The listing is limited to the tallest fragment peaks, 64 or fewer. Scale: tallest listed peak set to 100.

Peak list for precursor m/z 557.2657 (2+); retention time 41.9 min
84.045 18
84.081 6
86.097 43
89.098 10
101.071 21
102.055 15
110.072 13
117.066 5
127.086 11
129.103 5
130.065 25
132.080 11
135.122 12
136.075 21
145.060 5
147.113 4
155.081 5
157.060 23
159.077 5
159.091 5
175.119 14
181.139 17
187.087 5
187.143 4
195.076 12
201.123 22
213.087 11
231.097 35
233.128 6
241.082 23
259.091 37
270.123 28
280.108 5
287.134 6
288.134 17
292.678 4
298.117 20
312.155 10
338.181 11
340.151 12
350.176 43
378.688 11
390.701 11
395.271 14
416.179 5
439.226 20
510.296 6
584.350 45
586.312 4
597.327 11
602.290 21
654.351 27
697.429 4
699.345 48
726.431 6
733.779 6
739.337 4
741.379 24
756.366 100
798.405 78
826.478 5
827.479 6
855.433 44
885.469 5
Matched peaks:
175.12	y1
338.18	y2
439.23	y3
602.29	y4
699.35	y5
350.18	y5++
756.37	y6
378.69	y6++
855.43	y7
259.09	b2
739.34	y6-NH3
241.08	b2-H2O
340.15	b3-H2O
102.06	a1
231.10	a2
127.09	int GP-CO
155.08	int GP
84.05	immonium E-H2O
136.08	immonium Y
Matches:
* EEVGPYTYR	secure
Formula: C50H72N12O17
Calculated mass: 1112.5138 Da
Backbone bonds with an ion: 7 of 8
From protein: Lysosome membrane protein 2 (SCARB2, Q14108)
Species: Homo sapiens
Order not shown by the fragments: none

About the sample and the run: The sample derives from Homo sapiens. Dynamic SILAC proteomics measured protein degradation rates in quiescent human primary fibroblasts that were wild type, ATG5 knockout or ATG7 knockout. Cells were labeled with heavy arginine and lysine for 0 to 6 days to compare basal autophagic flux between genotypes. Dissociation method: HCD.